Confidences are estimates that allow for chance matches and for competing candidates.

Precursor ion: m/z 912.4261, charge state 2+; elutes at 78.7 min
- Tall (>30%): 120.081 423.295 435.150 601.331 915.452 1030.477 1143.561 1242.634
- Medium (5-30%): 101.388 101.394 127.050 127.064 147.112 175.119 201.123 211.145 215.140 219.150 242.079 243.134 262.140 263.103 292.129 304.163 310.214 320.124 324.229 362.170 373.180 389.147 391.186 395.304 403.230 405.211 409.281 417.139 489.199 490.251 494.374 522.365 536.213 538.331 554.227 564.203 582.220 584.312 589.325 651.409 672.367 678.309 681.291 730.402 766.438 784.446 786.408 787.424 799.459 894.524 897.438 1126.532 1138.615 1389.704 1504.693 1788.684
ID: N[+0.9840]GFDFVIDENAPVTER (98%)
Calculated mass: 1822.8374 Da | Mass error: +0.2 ppm | Share of listed intensity explained: 56% | Protein match: Mismatch repair endonuclease PMS2 (PMS2, P54278) | Position in protein: 749-764 | Neutral mass: 1822.838 Da | Order taken from the database: N1-F3, P12-V13
Explained peaks: 1143.561 y10 | 1030.477 y9 | 120.081 imm F | 601.331 y5 | 435.150 b4 | 1242.634 y11 | 915.452 y8 | 417.139 b4-H2O | 786.408 y7 | 582.220 b5 | 175.119 y1 | 263.103 internal-FD | 672.367 y6 | 681.291 b6 | 292.129 a3 | 320.124 b3 | 304.163 y2 | 1389.704 y12 | 554.227 a5 | 1126.532 y10-NH3 | 362.170 internal-DFV | 564.203 b5-H2O | 897.438 y8-H2O | 584.312 y5-NH3 | 405.211 y3 | 201.123 internal-VT

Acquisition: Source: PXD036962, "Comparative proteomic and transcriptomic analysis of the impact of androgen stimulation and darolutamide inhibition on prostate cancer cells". The biological source of the sample is Homo sapiens. The sample: strain: VCaP; material: prostate cancer cell line. The protease here was trypsin. Instrument = Q Exactive Plus; fragmentation = HCD.